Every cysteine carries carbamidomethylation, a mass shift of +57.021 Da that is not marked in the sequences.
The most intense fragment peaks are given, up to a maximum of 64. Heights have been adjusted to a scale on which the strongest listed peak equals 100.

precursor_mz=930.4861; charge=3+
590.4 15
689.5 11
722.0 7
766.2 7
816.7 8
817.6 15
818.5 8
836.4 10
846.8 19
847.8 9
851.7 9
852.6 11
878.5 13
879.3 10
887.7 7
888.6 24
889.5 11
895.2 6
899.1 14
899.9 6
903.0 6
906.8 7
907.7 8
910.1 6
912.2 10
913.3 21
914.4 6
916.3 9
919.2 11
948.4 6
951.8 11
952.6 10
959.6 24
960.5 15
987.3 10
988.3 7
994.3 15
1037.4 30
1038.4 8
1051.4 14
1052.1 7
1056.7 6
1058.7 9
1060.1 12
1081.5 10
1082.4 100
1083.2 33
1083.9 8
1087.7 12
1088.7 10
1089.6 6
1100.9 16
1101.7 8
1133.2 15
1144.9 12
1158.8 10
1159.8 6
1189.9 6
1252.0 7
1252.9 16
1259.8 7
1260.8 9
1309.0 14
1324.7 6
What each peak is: y5 (590.4), y6 (689.5), b14^2 (766.2), y7 (817.6), y7 isotope (818.5), y8 (888.6), y8 isotope (889.5), b17^2 (916.3), b18^2 (951.8), y9 (959.6), y9 isotope (960.5), b19^2 (987.3), b20^2 (1051.4), y10 (1087.7), y10 isotope (1088.7), b21^2 (1100.9), y11 (1158.8), y11 isotope (1159.8), y12 (1259.8)
Proposed sequence: AAQAAGYKREEEILTAQAAQVSSQIR (90%)
Formula: C118H197N37O41
Monoisotopic mass: 2788.4468 Da
Intensity explained: 29%
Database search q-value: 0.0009
Protein's organism: Chlamydomonas reinhardtii
Order not fixed by the main ion series: A1-L14, S22-R26

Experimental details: Sample organism: Chlamydomonas reinhardtii. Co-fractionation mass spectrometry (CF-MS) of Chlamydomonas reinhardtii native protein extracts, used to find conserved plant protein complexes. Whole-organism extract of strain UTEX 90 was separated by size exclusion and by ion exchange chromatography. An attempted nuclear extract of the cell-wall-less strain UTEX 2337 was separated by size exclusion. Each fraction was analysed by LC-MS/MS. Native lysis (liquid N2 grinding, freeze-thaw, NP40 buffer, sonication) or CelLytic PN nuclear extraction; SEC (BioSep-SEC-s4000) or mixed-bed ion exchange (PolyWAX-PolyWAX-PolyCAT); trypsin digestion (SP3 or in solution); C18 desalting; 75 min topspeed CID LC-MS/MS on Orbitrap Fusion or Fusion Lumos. Conditions of this sample: run type: fraction series; strain: UTEX 2337 (cell wall-less); material: whole cells; extract: nuclear extract (CelLytic PN kit); method: size exclusion fractionation (BioSep-SEC-s4000), Orbitrap Fusion; fraction: 27. The proteins were cleaved with trypsin. Fragments were measured at unit resolution, so match them within 0.5 m/z.